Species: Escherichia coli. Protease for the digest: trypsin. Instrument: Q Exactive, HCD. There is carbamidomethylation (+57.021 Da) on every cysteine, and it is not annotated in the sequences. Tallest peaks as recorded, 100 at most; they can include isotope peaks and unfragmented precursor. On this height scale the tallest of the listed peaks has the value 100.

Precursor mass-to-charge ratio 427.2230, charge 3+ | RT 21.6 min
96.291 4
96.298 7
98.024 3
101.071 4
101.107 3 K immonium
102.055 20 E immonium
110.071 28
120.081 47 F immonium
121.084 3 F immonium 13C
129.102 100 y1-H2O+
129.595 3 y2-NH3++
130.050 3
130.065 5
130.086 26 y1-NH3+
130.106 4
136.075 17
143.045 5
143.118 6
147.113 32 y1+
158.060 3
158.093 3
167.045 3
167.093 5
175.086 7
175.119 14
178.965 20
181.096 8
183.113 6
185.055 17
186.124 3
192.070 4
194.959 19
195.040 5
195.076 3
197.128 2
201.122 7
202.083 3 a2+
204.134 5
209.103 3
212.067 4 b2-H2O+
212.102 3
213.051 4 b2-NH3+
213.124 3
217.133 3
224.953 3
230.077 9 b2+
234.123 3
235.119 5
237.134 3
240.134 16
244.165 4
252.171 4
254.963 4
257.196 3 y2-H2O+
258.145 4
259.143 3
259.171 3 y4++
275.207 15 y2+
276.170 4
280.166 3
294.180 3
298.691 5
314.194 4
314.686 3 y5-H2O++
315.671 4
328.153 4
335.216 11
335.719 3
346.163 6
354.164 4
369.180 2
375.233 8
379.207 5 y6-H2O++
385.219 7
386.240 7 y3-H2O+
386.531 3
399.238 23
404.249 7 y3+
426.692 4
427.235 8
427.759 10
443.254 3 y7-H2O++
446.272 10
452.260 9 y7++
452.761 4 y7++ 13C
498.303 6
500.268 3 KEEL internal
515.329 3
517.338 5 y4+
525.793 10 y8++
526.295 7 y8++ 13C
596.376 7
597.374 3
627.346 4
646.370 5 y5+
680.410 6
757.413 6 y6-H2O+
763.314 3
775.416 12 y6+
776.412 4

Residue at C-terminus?
K (lysine).

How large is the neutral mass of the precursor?
Take the m/z, subtract 1.00728, multiply what remains by 3, and you get 1278.647 Da.

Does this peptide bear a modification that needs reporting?
No reportable modification.

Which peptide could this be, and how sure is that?
DNFKEELEKK (confidence 99%)

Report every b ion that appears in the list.
b2.

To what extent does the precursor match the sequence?
Compared with the calculated m/z (427.2225), the error amounts to +1.2 ppm.